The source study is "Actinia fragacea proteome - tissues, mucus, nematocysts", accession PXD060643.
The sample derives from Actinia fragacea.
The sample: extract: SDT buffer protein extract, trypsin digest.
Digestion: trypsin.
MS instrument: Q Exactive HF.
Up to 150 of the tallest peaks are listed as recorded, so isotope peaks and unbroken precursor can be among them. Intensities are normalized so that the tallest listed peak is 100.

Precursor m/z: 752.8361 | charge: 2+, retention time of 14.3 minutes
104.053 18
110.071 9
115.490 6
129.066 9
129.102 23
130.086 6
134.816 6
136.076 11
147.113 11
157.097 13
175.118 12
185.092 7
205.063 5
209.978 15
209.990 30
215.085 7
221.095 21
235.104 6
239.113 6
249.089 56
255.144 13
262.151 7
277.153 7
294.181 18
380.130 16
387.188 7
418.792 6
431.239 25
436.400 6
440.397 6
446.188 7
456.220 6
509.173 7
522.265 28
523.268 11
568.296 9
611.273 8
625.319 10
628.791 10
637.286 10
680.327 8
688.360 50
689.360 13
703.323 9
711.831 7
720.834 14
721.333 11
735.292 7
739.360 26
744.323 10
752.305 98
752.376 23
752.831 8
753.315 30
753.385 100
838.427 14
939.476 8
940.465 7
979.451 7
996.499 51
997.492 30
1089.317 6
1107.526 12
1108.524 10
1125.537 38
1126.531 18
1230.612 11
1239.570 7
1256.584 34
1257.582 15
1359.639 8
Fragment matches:
- imm(M), 104.053
- imm(H), 110.071
- y1-H2O, 129.102
- y1-NH3, 130.086
- y1, 147.113
- b2-CH4SO, 185.092
- a2, 221.095
- b2, 249.089
- y2-NH3, 277.153
- y2, 294.181
- b3, 380.130
- int EGTV, 387.188
- y3, 431.239
- int NGHH, 446.188
- b4, 509.173
- y4, 568.296
- y5, 625.319
- y11²⁺, 628.791
- prec-CH4SO²⁺, 720.834
- prec-CH4SO²⁺ M+1, 721.333
- y6, 739.360
- prec-NH3²⁺, 744.323
- prec²⁺, 752.831
- y7, 838.427
- y8, 939.476
- y9, 996.499
- y10-H2O, 1107.526
- y10-H2O M+1, 1108.524
- y10, 1125.537
- y11, 1256.584
- y11 M+1, 1257.582
Top candidate: M(ox)TMEGTVNGHHFK [99%]
Molecular formula: C63H97N19O20S2 | Calculated mass: 1503.6599 Da | Precursor mass error: -1.5 ppm | Matched intensity: 44% | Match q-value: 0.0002 | Residues whose order the peaks leave open: M1-T2